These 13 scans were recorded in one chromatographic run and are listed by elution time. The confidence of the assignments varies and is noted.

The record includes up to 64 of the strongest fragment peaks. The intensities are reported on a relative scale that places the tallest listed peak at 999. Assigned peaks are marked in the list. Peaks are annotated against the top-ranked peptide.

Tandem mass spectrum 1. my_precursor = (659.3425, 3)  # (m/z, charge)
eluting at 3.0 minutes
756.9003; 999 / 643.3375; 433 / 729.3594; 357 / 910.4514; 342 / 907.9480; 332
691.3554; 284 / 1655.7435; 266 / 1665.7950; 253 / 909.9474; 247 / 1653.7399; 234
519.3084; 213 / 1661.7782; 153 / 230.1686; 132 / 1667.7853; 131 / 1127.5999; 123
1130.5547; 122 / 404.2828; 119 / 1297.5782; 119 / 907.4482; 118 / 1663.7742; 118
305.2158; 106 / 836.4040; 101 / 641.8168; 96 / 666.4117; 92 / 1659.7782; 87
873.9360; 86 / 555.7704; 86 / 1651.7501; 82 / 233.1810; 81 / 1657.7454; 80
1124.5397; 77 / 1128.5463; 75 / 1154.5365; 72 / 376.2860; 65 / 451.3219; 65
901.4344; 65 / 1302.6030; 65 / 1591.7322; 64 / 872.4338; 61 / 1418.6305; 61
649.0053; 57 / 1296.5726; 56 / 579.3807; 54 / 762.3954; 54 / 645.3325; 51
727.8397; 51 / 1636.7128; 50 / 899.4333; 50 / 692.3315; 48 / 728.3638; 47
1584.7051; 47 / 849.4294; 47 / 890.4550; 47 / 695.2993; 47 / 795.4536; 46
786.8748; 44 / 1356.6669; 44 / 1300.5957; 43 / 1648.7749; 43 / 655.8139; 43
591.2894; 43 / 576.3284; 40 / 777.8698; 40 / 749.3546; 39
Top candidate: not identified

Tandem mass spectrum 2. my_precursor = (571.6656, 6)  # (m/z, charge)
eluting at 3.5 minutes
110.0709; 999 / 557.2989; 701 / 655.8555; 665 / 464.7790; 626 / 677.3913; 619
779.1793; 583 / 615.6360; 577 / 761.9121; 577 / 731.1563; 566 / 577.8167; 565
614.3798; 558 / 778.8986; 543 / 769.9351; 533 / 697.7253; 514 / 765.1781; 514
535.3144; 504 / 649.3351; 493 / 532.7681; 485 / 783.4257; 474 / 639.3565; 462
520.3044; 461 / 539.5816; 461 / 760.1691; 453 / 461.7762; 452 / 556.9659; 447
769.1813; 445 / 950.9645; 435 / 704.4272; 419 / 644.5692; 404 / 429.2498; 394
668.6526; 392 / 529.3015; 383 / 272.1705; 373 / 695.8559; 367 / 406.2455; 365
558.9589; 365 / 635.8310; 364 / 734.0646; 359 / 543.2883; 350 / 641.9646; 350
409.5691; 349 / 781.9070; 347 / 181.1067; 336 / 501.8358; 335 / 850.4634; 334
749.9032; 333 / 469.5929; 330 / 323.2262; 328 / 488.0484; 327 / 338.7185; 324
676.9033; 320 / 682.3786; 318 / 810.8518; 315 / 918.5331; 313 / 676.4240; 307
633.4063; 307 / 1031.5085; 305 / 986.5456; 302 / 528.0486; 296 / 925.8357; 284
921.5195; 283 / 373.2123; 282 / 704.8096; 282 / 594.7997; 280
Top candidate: no reliable match

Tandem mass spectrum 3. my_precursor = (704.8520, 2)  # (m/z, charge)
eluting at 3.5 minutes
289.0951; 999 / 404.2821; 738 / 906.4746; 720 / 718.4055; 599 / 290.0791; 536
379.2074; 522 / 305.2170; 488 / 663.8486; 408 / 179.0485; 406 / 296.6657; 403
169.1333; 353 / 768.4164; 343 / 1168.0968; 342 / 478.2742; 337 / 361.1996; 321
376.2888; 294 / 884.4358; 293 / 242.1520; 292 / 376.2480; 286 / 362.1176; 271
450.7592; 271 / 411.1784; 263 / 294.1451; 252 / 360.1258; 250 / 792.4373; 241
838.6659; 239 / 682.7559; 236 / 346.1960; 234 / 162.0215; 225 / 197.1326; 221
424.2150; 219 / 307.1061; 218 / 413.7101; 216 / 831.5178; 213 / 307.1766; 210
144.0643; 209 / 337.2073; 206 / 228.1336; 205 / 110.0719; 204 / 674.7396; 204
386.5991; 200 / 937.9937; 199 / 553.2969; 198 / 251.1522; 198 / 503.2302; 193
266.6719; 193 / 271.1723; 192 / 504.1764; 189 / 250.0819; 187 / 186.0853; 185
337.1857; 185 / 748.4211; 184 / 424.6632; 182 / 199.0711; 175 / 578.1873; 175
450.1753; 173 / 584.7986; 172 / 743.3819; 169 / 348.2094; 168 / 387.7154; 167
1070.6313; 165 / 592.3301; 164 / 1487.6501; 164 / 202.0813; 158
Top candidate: unidentified

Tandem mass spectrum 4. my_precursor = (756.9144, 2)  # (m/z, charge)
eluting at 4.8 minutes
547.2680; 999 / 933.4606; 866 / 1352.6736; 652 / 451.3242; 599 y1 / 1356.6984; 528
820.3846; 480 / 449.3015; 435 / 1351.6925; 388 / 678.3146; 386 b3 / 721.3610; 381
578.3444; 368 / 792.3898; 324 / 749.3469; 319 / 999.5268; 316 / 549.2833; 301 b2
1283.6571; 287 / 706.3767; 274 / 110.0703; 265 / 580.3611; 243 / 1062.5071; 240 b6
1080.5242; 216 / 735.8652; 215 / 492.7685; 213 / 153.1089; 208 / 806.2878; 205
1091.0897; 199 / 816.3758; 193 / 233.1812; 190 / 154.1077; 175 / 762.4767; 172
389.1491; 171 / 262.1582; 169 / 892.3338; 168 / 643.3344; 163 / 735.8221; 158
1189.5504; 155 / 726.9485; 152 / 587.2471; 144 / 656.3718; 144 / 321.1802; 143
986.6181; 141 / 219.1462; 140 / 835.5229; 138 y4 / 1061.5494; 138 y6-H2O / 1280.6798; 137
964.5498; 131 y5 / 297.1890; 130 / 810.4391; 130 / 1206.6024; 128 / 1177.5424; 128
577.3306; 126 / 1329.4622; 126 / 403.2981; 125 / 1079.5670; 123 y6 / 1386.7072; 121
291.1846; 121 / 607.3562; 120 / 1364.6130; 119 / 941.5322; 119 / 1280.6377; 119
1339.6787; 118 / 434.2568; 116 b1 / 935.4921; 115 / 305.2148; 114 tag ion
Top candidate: (tmtpro)-EDENRNK(tmtpro) (less likely, 35%)

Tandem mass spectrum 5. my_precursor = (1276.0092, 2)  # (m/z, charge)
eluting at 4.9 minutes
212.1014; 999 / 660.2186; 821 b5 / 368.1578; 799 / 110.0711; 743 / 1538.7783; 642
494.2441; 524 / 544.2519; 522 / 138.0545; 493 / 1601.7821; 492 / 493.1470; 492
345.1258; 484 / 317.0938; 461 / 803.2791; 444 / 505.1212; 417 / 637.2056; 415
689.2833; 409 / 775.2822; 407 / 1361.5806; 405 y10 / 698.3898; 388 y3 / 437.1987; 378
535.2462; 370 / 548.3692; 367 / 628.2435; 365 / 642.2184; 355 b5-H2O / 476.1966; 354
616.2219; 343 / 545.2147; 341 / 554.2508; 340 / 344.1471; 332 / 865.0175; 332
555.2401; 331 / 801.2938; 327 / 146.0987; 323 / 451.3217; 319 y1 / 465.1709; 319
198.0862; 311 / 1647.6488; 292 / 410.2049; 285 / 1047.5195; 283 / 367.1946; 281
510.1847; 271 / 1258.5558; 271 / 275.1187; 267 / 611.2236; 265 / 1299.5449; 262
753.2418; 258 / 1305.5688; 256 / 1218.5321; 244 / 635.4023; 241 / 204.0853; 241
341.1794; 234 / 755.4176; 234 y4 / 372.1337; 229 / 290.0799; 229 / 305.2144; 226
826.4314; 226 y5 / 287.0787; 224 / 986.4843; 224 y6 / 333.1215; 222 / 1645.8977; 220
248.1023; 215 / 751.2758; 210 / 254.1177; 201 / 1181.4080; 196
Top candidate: (ac)-MDPNC(cam)SC(cam)SPVGSC(cam)AC(cam)AGSC(cam)K(tmtpro) (highly likely, 90%)

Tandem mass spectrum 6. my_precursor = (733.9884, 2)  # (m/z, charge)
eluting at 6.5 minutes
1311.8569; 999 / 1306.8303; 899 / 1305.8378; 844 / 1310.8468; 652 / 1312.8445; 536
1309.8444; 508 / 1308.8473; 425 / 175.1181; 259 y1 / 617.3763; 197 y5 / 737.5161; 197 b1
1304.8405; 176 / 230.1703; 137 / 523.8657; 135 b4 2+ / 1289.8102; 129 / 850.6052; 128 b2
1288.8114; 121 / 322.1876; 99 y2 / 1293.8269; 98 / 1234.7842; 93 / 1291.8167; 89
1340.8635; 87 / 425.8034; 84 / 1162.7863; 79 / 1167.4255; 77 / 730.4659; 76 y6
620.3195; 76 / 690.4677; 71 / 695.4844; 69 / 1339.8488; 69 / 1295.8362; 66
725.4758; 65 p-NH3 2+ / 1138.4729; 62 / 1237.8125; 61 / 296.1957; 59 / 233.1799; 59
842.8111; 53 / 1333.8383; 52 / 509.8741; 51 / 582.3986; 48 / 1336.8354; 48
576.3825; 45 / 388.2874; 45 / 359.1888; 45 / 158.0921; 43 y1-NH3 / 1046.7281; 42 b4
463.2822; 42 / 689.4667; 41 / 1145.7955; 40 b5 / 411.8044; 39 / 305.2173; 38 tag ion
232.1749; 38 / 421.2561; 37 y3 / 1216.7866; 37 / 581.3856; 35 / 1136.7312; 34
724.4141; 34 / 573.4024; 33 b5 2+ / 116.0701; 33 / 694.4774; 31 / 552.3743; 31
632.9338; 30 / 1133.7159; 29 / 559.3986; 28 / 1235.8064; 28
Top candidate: (tmtpro)-K(tmtpro)IPVVFR (almost certain, 98%)

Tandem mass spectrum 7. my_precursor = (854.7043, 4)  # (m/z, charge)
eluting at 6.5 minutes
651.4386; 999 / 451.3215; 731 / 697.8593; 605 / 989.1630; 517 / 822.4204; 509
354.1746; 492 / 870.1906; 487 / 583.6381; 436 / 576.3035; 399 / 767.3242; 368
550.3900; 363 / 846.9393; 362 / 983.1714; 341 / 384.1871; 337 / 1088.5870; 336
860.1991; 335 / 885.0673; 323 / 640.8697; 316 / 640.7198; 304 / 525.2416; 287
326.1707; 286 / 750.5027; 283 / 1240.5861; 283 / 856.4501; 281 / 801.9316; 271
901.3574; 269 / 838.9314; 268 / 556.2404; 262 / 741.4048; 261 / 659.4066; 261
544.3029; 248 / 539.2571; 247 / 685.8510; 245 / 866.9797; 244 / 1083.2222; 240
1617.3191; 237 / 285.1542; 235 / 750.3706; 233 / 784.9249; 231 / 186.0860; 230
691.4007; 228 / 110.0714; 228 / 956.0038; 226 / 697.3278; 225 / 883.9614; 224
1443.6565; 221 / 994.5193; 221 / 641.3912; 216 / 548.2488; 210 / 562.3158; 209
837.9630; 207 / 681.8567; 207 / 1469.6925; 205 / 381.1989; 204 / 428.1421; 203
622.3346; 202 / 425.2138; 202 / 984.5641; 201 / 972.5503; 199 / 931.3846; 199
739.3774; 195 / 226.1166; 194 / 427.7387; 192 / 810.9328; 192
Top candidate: no reliable match

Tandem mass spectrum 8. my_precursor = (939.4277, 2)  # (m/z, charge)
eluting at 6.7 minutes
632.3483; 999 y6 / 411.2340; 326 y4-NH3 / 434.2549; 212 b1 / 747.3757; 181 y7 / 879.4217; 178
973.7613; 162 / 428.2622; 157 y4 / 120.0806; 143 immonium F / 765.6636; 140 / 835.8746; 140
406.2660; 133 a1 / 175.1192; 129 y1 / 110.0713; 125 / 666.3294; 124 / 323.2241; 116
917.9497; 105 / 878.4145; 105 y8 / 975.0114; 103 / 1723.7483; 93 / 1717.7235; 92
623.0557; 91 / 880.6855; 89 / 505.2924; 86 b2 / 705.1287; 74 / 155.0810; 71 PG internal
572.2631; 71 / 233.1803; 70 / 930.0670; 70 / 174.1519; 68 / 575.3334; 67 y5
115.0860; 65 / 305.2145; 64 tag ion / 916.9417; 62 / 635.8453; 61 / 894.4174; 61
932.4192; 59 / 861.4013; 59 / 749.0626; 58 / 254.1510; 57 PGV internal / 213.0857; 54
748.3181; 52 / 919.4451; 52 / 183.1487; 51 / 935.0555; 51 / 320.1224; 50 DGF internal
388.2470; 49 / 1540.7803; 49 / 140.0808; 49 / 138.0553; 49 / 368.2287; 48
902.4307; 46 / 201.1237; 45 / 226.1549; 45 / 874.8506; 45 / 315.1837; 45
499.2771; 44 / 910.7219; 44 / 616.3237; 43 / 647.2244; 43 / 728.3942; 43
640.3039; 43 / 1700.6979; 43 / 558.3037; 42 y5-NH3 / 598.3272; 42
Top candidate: (tmtpro)-EAC(cam)YGDMDGFPGVR (almost certain, 99%)

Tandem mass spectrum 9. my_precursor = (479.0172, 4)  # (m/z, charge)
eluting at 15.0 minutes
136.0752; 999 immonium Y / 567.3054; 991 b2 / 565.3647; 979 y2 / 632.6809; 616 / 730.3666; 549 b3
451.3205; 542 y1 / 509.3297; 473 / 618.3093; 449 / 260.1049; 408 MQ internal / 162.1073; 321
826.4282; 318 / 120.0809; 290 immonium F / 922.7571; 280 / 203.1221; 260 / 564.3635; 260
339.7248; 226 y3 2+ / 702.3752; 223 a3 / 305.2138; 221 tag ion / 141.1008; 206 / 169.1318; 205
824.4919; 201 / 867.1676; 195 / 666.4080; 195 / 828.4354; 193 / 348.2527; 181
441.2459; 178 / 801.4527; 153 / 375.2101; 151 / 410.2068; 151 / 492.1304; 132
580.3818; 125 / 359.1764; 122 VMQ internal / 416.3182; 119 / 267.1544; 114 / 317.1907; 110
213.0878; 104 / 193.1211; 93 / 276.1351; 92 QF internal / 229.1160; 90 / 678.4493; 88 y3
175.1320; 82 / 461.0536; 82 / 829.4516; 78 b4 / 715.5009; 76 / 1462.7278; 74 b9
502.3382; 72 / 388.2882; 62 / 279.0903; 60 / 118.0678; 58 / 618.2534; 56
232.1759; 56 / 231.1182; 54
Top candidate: (tmtpro)-FDYVMQFLNK(tmtpro) (almost certain, 99%)

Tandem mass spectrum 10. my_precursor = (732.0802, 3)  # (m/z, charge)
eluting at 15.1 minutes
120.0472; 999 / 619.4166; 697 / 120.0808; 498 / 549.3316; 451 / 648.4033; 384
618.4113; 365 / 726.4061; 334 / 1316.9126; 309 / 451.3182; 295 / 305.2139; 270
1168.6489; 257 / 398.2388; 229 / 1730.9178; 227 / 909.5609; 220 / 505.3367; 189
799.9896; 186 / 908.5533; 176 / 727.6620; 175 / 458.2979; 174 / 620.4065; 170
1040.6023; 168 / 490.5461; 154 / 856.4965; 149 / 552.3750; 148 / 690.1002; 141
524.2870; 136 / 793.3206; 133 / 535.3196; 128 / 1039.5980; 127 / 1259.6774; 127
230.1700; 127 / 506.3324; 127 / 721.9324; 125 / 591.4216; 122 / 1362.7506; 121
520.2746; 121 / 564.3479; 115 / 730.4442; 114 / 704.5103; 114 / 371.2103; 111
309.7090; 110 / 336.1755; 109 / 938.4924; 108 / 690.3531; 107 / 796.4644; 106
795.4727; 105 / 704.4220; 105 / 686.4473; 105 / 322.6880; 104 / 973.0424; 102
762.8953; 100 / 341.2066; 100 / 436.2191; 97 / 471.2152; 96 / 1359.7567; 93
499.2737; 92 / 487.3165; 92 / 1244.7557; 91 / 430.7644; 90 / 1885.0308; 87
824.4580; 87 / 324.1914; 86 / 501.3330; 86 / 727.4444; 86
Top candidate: unknown

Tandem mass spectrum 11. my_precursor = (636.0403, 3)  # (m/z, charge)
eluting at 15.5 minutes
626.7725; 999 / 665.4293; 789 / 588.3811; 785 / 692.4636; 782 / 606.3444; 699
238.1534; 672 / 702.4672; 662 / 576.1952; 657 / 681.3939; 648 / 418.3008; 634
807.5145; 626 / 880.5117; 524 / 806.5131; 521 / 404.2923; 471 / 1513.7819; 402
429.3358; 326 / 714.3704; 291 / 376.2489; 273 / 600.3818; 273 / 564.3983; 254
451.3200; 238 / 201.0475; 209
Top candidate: unassigned

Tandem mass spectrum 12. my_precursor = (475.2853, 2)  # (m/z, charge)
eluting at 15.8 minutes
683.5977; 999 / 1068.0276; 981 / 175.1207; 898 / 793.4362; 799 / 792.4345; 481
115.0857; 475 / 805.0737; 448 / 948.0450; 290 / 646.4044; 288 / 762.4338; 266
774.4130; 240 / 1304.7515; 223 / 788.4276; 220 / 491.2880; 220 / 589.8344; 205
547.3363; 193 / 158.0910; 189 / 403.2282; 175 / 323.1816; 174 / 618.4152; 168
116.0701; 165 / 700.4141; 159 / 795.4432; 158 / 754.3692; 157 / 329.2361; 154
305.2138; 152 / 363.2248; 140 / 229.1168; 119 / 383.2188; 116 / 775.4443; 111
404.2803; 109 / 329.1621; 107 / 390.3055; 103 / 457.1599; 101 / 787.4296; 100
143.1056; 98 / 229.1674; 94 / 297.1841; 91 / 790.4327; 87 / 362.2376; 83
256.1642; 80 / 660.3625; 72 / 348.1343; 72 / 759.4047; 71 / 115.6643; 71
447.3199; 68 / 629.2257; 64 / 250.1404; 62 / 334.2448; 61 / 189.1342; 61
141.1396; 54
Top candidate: unidentified

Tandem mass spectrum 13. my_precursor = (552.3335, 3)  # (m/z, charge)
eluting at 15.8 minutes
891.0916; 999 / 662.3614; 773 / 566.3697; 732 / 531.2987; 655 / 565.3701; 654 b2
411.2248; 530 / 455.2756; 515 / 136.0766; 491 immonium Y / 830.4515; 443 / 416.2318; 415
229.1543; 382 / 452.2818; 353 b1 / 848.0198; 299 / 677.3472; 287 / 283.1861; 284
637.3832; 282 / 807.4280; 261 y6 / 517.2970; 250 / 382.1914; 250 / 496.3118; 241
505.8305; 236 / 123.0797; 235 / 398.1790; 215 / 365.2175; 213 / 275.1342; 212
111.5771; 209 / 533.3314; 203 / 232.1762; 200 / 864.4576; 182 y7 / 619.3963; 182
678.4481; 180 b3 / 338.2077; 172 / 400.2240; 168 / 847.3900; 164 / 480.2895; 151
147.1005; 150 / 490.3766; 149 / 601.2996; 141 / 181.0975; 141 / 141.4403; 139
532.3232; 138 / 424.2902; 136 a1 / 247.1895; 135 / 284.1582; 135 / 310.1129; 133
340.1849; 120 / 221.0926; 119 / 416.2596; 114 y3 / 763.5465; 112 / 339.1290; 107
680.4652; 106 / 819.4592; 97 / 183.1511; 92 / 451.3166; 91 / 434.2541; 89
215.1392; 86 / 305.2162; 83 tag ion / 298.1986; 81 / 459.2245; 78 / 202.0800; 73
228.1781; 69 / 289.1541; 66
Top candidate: (tmtpro)-FILLGYLDQLR (more likely than not, 80%)

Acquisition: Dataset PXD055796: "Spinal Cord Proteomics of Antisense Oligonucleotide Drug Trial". The sample is from Homo sapiens. Urea lysis, LysC/trypsin digestion, HLB desalting, TMT labelling with a pooled internal standard per batch, high-pH reversed-phase offline fractionation, nano C18 180-min gradient, data-dependent HCD MS/MS on Orbitrap Astral. Recorded for this sample: run type: fraction series; material: spinal cord tissue; extract: high-pH reversed-phase peptide fraction; fraction: 49. Enzyme: trypsin. The fragmentation method was HCD, and the measurements were made on Orbitrap Astral.